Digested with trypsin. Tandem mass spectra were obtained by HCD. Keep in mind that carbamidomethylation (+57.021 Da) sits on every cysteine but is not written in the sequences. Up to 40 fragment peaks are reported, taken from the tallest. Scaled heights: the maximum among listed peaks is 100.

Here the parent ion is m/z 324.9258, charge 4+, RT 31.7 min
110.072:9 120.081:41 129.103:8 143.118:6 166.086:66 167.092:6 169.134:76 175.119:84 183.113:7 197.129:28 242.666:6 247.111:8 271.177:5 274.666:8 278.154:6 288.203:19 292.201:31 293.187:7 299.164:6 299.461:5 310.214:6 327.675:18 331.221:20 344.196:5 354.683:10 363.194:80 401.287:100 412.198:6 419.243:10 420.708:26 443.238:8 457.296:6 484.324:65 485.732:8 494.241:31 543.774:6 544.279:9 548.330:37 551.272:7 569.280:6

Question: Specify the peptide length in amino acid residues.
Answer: A total of 11 residues.

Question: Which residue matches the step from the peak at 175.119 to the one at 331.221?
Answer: Subtraction gives 156.102, which matches the residue mass of arginine (R) (156.101).

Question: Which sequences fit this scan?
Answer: {"IPVFDAGHERR": "secure"}

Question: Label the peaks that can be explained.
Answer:
| m/z | ion |
|---|---|
| 110.072 | immonium H |
| 120.081 | immonium F |
| 169.134 | internal-PV-CO |
| 175.119 | y1 |
| 197.129 | internal-PV |
| 292.201 | b3-H2O |
| 299.164 | y4++ |
| 310.214 | b3 |
| 327.675 | y5++ |
| 331.221 | y2 |
| 344.196 | internal-PVF |
| 354.683 | y6-NH3++ |
| 363.194 | y6++ |
| 412.198 | y7-NH3++ |
| 420.708 | y7++ |
| 443.238 | y3-NH3 |
| 485.732 | y8-NH3++ |
| 494.241 | y8++ |
| 543.774 | y9++ |
| 544.279 | y9++ M+1 |

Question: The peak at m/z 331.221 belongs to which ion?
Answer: m/z 331.221: y2, the last 2 residues (RR), charge 1+.

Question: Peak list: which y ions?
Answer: y1, y2, y4, y5, y6, y7, y8 and y9.

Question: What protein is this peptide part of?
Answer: DNA methyltransferase 1-associated protein 1 (DMAP1, Q9NPF5), residues 215 to 225.

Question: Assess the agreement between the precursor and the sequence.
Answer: Error +0.5 ppm vs. calculated m/z 324.9256.